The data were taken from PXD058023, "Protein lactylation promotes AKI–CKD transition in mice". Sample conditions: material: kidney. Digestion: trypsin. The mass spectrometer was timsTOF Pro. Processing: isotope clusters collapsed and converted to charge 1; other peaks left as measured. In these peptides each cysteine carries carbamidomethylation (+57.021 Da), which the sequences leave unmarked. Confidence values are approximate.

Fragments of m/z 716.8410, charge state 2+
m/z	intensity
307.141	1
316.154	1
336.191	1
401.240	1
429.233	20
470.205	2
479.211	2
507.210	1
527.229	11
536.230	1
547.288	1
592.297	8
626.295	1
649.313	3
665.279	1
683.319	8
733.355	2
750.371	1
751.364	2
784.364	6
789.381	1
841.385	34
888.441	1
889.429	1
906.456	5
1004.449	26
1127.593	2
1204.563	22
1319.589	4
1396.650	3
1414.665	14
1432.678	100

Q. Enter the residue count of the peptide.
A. Residues: 12.

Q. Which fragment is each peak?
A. 307.141 y(2); 401.240 a(3); 429.233 b(3); 470.205 y(3); 479.211 internal DK[Lactyl]Y; 527.229 y(4); 536.230 internal DK[Lactyl]YG; 592.297 b(4); 626.295 y(5); 649.313 b(5); 683.319 y(6); 750.371 b(6); 784.364 y(7); 789.381 b(7)-H2O; 841.385 y(8); 888.441 b(8)-H2O; 889.429 b(8)-NH3; 906.456 b(8); 1004.449 y(9); 1204.563 y(10); 1319.589 y(11); 1432.678 parent

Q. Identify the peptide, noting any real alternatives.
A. {"LDK[Lactyl]YGTGVGYCK": "90%"}

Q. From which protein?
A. Acyl-CoA dehydrogenase family member 11 (Acad11, Q80XL6), residues 164 to 175.

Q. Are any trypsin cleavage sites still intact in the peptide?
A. No site was missed.